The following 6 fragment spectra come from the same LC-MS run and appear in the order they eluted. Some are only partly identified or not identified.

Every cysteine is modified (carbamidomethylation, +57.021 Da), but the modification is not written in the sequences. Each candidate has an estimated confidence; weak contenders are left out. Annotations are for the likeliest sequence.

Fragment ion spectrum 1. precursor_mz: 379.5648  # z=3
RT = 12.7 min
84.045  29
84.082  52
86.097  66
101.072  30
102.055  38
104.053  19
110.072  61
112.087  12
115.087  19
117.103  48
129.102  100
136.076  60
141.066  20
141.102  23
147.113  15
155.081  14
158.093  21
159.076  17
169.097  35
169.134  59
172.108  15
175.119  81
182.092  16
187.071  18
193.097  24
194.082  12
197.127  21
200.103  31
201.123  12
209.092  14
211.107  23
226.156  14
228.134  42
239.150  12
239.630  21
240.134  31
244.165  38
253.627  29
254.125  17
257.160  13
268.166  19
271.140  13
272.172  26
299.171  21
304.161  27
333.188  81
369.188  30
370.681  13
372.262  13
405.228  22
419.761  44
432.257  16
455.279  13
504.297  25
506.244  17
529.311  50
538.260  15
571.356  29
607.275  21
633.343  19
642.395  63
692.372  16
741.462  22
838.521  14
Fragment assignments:
129.102,y1-H2O
642.395,y6
84.082,K-NH3 immonium
419.761,y8++
228.134,b2
244.165,y2
101.072,Q immonium
84.045,Q-NH3 immonium
571.356,y5
211.107,b2-NH3
741.462,y7
299.171,b3
147.113,y1
838.521,y8
226.156,y2-H2O
372.262,y3
455.279,y9++
ID: VQAPVAAQKPK, 99%
Formula: C51H89N15O14 | Calculated monoisotopic mass: 1135.6713 Da | Explained intensity: 30% | Organism: Myxococcus xanthus | Order not shown by the fragments: V1-Q2, A7-Q8

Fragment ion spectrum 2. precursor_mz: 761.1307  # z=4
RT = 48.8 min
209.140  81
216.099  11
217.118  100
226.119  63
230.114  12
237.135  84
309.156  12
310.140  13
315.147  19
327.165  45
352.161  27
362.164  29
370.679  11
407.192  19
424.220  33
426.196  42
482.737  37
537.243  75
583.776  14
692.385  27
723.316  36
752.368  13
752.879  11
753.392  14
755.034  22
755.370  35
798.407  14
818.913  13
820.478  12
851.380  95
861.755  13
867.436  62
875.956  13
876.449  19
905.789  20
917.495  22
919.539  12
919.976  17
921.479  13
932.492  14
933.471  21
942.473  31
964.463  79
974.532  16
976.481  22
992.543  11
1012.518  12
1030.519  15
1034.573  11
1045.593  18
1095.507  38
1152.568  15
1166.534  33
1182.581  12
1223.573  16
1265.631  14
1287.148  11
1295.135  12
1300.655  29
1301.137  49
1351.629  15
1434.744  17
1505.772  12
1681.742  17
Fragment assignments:
217.118,y2
851.380,b7
237.135,b2
209.140,a2
964.463,b8
537.243,b5
226.119,internal PQ
867.436,b24+++
327.165,y3-H2O
426.196,b7++
1095.507,b9
482.737,b8++
723.316,b6
424.220,y4-H2O
1166.534,b10
942.473,b26+++
1300.655,b24++
362.164,b6++
352.161,b3
315.147,internal QW
1681.742,b15
1223.573,b11
1030.519,y20-H2O++
1351.629,b12
583.776,b10++
230.114,internal QT
216.099,internal NT
ID: HVN(deam)GQWQIMAGQNTDVKPRPQAAAPQTP, 90%
Formula: C131H205N41O41S | Calculated monoisotopic mass: 3040.4937 Da | Explained intensity: 65% | Organism: Myxococcus xanthus | Order not shown by the fragments: H1-V2, G4-Q5, N13-D15, V16-A24, P25-Q26, T27-P28

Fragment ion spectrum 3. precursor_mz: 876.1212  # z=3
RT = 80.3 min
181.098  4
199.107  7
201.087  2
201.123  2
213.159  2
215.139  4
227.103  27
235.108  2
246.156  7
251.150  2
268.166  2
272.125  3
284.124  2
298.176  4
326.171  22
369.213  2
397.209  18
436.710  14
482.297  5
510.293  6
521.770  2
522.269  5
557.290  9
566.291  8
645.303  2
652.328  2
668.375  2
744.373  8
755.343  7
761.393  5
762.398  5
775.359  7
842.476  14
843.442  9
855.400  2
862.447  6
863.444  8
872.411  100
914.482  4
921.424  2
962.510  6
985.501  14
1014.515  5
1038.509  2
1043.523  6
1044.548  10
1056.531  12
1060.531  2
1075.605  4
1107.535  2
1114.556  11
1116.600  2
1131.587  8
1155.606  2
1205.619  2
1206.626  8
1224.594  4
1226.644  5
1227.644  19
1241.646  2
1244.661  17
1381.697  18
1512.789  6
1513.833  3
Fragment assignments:
872.411,y8
227.103,internal PE
326.171,internal PEV
1227.644,b12-NH3
1381.697,y13
397.209,internal PEVA
1244.661,b12
436.710,y8++
985.501,y9
1056.531,y10
1114.556,b11-NH3
557.290,b11-H2O++
843.442,b8-NH3
566.291,b11++
744.373,b7-NH3
1131.587,b11
199.107,internal PE-CO
246.156,y2
775.359,y7
1043.523,b10-NH3
510.293,internal PEVAL
762.398,b7 isotope
761.393,b7
1226.644,b12-H2O
522.269,b10-H2O++ isotope
914.482,b9-NH3
272.125,internal AEA
521.770,b10-H2O++
1155.606,y11
1060.531,b10
284.124,internal PDA
645.303,b6-NH3
1038.509,y10-H2O
201.087,internal AE
213.159,internal LV
251.150,internal HL
ID: QPDAHLVVAEALPEVALPPSSEEAR selected as M+1, 90%
Formula: C115H185N31O39 | Calculated monoisotopic mass: 2624.3446 Da | Explained intensity: 76% | Organism: Myxococcus xanthus | Order not shown by the fragments: Q1-V7, V8-E10, P13-E14, P19-E23, A24-R25

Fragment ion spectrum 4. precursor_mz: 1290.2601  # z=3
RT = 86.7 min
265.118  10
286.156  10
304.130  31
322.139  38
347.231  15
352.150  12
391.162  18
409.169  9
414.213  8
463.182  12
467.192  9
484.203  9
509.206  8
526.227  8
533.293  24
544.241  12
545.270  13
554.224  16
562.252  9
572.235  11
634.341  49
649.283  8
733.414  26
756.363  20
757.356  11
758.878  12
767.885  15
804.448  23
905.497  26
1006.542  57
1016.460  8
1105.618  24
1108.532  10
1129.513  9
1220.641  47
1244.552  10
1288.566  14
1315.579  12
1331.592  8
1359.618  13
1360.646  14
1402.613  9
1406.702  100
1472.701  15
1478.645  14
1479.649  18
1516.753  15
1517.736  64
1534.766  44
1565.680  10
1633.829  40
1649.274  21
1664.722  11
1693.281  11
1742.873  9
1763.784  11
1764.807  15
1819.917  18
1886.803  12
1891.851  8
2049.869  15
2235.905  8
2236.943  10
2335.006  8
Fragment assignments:
1406.702,y14
1517.736,y15-NH3
1006.542,y10
634.341,y6
1220.641,y12
1534.766,y15
1633.829,y16
322.139,b3
304.130,b3-H2O
905.497,y9
733.414,y7
533.293,y5
1105.618,y11
804.448,y8
1649.274,y30++
1819.917,y17
554.224,b5-H2O
2049.869,b18
1516.753,y15-H2O
347.231,y3
767.885,y15++
758.878,y15-H2O++
463.182,internal PYSD
544.241,a5
1886.803,b17
352.150,internal TYS
572.235,b5
265.118,internal YT
286.156,internal WV
467.192,b4-H2O
562.252,internal PYSDV
2335.006,b20
649.283,internal PYSDVS
414.213,internal WVQ
ID: GYTYSPYSDVSTHLEDAYWVQN(deam)ADVTTAVTGESLK, 85%; else none of these, 15%
Formula: C172H250N40O62 | Calculated monoisotopic mass: 3867.7639 Da | Explained intensity: 71% | Organism: Myxococcus xanthus | Order not shown by the fragments: G1-T3, Y4-S5, P6-A17, N22-A23, G31-E32, S33-K35

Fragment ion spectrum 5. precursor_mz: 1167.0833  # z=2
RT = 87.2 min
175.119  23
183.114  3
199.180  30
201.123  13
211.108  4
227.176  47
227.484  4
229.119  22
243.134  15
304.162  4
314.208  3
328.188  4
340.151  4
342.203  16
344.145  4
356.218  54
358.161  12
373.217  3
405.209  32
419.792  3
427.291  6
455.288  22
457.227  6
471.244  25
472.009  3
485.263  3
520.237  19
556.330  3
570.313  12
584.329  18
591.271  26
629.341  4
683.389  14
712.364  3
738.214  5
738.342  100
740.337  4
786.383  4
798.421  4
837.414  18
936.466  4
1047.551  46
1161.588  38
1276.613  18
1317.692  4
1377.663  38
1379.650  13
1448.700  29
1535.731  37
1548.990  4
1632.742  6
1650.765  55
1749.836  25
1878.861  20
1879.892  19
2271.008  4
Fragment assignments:
738.342,y6
1650.765,y15
356.218,b3
227.176,b2
1047.551,y9
1161.588,y10
1377.663,y12
1535.731,y14
405.209,y3
199.180,a2
1448.700,y13
591.271,y5
1749.836,y16
471.244,internal LEVE
175.119,y1
229.119,internal EV
455.288,b4
1878.861,y17
520.237,y4
1276.613,y11
837.414,y7
584.329,b5
342.203,internal LEV
243.134,internal LE
683.389,b6
201.123,internal EV-CO
358.161,internal EVE
457.227,internal EVEV
1632.742,y15-H2O
427.291,a4
344.145,internal EVN(deam)
328.188,internal VEV
340.151,internal EVE-H2O
798.421,b7
211.108,internal EV-H2O
304.162,y2
556.330,a5
ID: ILEVEVN(deam)SATDNPLVFADTER, 99%
Formula: C101H161N25O38 | Calculated monoisotopic mass: 2332.1434 Da | Explained intensity: 89% | Organism: Myxococcus xanthus | Order not shown by the fragments: P13-L14

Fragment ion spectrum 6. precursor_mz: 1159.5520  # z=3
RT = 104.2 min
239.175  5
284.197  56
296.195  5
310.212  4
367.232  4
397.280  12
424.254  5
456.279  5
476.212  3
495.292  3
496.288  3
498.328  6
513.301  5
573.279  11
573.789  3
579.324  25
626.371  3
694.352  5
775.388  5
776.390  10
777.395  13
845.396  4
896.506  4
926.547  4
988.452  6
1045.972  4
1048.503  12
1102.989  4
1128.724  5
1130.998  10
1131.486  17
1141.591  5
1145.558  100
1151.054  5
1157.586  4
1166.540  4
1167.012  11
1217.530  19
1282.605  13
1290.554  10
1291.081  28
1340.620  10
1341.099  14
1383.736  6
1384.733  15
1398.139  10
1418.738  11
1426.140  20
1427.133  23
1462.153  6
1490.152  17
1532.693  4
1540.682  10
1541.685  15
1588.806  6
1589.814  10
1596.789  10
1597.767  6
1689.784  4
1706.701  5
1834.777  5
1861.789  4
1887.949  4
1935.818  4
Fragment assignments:
1145.558,y11
284.197,b3
1291.081,y24++
579.324,y5
1426.140,y27++
1217.530,y23++
1131.486,y21++
1490.152,y29++
1282.605,y12
1048.503,y10
397.280,b4
1167.012,y22++
573.279,y11++
1340.620,y25++
1540.682,y30++
498.328,b5
694.352,y6
896.506,b10
1861.789,y17
845.396,y15++
1689.784,y15
1166.540,b23++
1102.989,y20++
ID: AVLLTGAGNVFTAGN(deam)DIGDFMEHPPAGEDSAVFR, 60%; else none of these, 40%

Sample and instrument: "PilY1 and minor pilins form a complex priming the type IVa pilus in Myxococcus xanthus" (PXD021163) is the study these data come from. The sample was obtained from Myxococcus xanthus DK 1622. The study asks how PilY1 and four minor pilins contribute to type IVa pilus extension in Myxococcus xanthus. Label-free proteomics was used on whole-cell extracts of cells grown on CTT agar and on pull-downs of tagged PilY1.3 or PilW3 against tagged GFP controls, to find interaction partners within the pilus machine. Sample conditions: strain: DK1622 derivative. The peptides result from digestion with trypsin. Spectra from Q Exactive.